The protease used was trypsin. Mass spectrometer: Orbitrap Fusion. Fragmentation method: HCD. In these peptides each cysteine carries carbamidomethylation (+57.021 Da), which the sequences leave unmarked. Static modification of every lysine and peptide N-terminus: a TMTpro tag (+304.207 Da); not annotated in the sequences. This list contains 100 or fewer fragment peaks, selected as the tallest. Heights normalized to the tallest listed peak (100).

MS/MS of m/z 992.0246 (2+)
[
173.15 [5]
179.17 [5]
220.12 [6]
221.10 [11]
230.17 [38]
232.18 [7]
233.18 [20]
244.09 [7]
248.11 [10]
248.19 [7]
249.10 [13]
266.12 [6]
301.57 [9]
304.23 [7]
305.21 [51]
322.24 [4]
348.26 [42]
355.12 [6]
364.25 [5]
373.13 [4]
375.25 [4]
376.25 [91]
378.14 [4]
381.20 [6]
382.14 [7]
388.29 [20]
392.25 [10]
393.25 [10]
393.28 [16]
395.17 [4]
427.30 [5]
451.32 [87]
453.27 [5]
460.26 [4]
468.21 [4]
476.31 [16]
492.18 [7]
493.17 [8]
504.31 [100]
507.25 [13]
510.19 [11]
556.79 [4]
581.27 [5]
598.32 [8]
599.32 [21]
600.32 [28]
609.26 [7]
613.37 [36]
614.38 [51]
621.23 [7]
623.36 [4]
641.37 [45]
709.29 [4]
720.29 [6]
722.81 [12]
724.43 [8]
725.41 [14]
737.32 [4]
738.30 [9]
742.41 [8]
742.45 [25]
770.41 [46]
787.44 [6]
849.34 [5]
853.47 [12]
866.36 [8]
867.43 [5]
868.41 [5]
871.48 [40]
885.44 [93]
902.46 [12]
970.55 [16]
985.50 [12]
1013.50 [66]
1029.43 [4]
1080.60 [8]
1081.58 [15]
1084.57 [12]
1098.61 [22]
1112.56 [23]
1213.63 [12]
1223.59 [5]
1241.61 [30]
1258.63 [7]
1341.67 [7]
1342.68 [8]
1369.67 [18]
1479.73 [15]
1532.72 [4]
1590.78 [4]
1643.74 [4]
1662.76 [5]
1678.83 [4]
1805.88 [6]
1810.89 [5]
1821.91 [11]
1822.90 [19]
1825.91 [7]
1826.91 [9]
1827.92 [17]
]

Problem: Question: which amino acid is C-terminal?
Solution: That is lysine (K).

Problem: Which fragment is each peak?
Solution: 504.31 b2, 885.44 b5, 376.25 b1, 451.32 y1, 1013.50 b6, 305.21 tag ion, 614.38 y2, 770.41 b4, 641.37 b3, 348.26 a1, 871.48 y4, 613.37 a3, 1241.61 b8, 742.45 y3, 1112.56 b7, 1098.61 y6, 1369.67 b9, 476.31 a2, 970.55 y5, 1081.58 y6-NH3, 1479.73 y9, 725.41 y3-NH3, 507.25 b6 2+, 1084.57 a7, 985.50 a6, 853.47 y4-H2O, 1213.63 y7, 510.19 QHED internal, 724.43 y3-H2O, 1342.68 y8, 598.32 y7-H2O 2+, 1080.60 y6-H2O, 244.09 DQ internal, 1341.67 a9, 382.14 HED internal, 266.12 QH internal, 355.12 EDQ-H2O internal, 868.41 b5-NH3, 1223.59 b8-H2O, 867.43 b5-H2O, 1590.78 y10-NH3, 623.36 b3-H2O, 1532.72 b10, 556.79 b7 2+, 373.13 EDQ internal, 395.17 QHE internal

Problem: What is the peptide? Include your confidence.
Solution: AQHEDQVEQYK, firm